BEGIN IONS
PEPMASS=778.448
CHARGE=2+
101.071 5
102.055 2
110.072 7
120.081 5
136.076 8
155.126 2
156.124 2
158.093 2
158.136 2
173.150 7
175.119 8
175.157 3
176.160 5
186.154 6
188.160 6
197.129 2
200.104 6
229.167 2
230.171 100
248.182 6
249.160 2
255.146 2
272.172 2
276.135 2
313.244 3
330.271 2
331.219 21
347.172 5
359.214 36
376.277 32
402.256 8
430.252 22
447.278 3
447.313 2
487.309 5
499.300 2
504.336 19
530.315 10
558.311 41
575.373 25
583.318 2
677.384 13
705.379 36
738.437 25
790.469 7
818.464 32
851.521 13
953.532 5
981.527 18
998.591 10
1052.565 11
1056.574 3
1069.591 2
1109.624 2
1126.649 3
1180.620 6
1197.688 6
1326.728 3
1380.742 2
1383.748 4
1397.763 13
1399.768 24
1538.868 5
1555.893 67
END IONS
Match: [+229.1629]-EAQFLYAQK[+229.1629] (prob. 99%)
Formula: C67[13C]8H116N14[15N]2O19
Theoretical neutral mass: 1554.8812 Da
Backbone bonds with an ion: 8 of 8
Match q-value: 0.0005
Taxon: Homo sapiens
Order not fixed by the main ion series: none
Fragment assignments: 101.071 -> imm. Q; 102.055 -> imm. E; 120.081 -> imm. F; 136.076 -> imm. Y; 200.104 -> internal-AQ; 230.171 -> tag ion; 276.135 -> internal-QF; 331.219 -> a(1); 347.172 -> internal-AQF; 359.214 -> b(1); 376.277 -> y(1); 402.256 -> a(2); 430.252 -> b(2); 487.309 -> y(2)-NH3; 504.336 -> y(2); 530.315 -> a(3); 558.311 -> b(3); 575.373 -> y(3); 677.384 -> a(4); 705.379 -> b(4); 738.437 -> y(4); 790.469 -> a(5); 818.464 -> b(5); 851.521 -> y(5); 953.532 -> a(6); 981.527 -> b(6); 998.591 -> y(6); 1052.565 -> b(7); 1109.624 -> y(7)-NH3; 1126.649 -> y(7); 1180.620 -> b(8); 1197.688 -> y(8); 1555.893 -> p

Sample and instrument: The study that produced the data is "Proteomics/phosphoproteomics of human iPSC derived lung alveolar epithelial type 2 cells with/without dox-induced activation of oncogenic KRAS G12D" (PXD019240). The biological source of the sample is Homo sapiens. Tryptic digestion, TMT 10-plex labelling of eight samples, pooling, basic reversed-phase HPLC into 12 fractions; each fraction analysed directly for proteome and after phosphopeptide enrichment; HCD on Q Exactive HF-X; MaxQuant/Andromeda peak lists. The digesting enzyme was trypsin. The mass spectrometer was Q Exactive HF-X. Fragment peaks have been charge-reduced to 1+ wherever their charge could be determined.